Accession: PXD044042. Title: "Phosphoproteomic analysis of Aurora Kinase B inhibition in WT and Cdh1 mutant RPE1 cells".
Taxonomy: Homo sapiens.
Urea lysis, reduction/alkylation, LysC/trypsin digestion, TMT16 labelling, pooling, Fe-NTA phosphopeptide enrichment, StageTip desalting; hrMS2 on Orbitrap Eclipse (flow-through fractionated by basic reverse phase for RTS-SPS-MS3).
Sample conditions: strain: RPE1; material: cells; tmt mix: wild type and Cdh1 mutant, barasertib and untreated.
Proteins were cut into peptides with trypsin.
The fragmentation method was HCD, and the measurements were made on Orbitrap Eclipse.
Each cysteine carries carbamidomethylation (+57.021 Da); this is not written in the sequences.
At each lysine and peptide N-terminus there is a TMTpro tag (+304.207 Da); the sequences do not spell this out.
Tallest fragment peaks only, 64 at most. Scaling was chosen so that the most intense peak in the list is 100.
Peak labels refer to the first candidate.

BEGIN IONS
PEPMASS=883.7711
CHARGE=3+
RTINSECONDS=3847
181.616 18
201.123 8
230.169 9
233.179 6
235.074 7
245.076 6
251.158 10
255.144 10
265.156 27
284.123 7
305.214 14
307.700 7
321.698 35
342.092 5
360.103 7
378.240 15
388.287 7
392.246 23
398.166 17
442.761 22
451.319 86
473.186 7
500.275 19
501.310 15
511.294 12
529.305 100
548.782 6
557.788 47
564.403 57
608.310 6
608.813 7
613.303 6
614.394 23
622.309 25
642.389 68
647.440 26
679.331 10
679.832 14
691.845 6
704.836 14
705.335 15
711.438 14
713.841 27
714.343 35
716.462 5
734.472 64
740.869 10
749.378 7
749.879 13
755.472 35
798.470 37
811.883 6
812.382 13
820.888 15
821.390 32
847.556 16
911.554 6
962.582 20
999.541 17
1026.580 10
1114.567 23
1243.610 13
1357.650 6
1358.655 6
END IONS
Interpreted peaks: 451.319 is y1, 564.403 is y2, 711.438 is y3, 798.470 is y4, 911.554 is y5, 1026.580 is y6, 392.246 is b1, 529.305 is b2, 265.156 is b2 2+, 642.389 is b3, 321.698 is b3 2+, 755.472 is b4, 378.240 is b4 2+, 442.761 is b5 2+, 999.541 is b6, 500.275 is b6 2+, 1114.567 is b7, 557.788 is b7 2+, 1243.610 is b8, 622.309 is b8 2+, 1357.650 is b9, 679.331 is b9 2+, 647.440 is y3-CH4SO, 734.472 is y4-CH4SO, 847.556 is y5-CH4SO, 962.582 is y6-CH4SO, 511.294 is b2-H2O, 548.782 is b7-H2O 2+, 613.303 is b8-H2O 2+, 713.841 is b10-H3PO4 2+, 820.888 is b12-H3PO4 2+, 501.310 is a2, 614.394 is a3, 201.123 is int. IS, 235.074 is int. SM(ox), 245.076 is int. ED, 342.092 is int. EDD-H2O, 360.103 is int. EDD, 473.186 is int. LEDD, 305.214 is cleaved tag, 679.832 is b9 2+ isotope, 714.343 is b10-H3PO4 2+ isotope, 1358.655 is b9 isotope
Possible sequences:
  SHILEDDENS(ph)VDISM(ox)LK [0.99]
PTMs: phosphorylation on S10 and oxidation on M15; Precursor error: +0.5 ppm; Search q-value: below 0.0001; Species: Homo sapiens; Measured neutral mass: 2648.291 Da; Order taken from the database: S10-V11